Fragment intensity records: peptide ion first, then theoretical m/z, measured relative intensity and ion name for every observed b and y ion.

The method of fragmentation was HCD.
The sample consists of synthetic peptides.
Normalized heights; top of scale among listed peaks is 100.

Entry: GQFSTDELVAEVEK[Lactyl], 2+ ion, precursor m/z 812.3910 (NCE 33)
186.087	100	b2
333.156	16	b3
576.288	16	y4
647.325	54	y5
746.393	34	y6
859.477	21	y7
988.520	15	y8
1103.547	34	y9
1204.594	33	y10
1291.626	49	y11
1438.695	31	y12

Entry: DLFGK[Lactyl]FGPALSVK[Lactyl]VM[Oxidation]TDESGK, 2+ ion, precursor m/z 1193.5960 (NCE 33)
147.113	92	y1
229.118	100	b2
291.166	37	y3
376.187	44	b3
433.208	64	b4
535.236	26	y5
633.324	61	b5
636.284	46	y6
783.319	55	y7
882.387	57	y8
1082.503	60	y9
1118.588	43	b10
1181.572	39	y10
1205.620	69	b11
1268.604	80	y11
1549.778	35	y14
1606.799	41	y15

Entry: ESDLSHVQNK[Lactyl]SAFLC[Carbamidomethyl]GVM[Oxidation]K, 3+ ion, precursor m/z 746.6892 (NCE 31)
147.113	100	y1
217.082	3	b2
294.148	16	y2
393.217	7	y3
450.238	16	y4
605.789	4	b10²⁺
649.305	10	b11²⁺
669.284	8	b6
735.858	11	y12²⁺
768.352	2	b7
896.411	9	b8
1010.454	19	b9
1011.493	5	y17²⁺

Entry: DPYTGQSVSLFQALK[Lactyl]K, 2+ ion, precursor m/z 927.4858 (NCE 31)
147.113	27	y1
213.087	100	b2
347.229	37	y2
376.150	67	b3
460.313	25	y3
477.198	50	b4
531.350	24	y4
534.219	8	b5
659.409	9	y5
662.278	18	b6
749.310	4	b7
806.477	51	y6
848.378	3	b8
935.411	25	b9
1006.593	80	y8
1105.662	32	y9
1192.694	35	y10
1377.774	67	y12
1478.821	19	y13

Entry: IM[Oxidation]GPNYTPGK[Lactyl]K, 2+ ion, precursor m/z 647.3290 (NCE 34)
147.113	12	y1
261.127	23	b2
318.148	7	b3
347.229	9	y2
404.250	7	y3
488.759	11	y8²⁺
501.303	100	y4
517.269	3	y9²⁺
529.244	1	b5
590.787	5	y10²⁺
602.351	24	y5
692.307	1	b6
765.414	12	y6
793.355	1	b7
879.457	8	y7
890.408	1	b8
976.510	16	y8
1033.531	65	y9
1180.567	4	y10

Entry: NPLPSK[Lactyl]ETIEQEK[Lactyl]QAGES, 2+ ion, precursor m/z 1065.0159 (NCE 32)
106.050	5	y1
212.103	37	b2
235.092	33	y2
292.114	10	y3
325.187	100	b3
363.151	35	y4
422.240	7	b4
491.210	28	y5
591.306	7	b10²⁺
655.335	2	b11²⁺
691.326	15	y6
709.388	8	b6
719.857	16	b12²⁺
819.915	31	b13²⁺
838.430	12	b7
919.463	34	b15²⁺
939.478	19	b8
948.427	8	y8
959.468	4	y16²⁺
1052.562	67	b9
1077.469	13	y9
1181.605	63	b10
1190.554	1	y10
1309.663	31	b11
1438.706	50	b12
1638.822	17	b13
1766.881	16	b14
1804.845	2	y15
1837.918	3	b15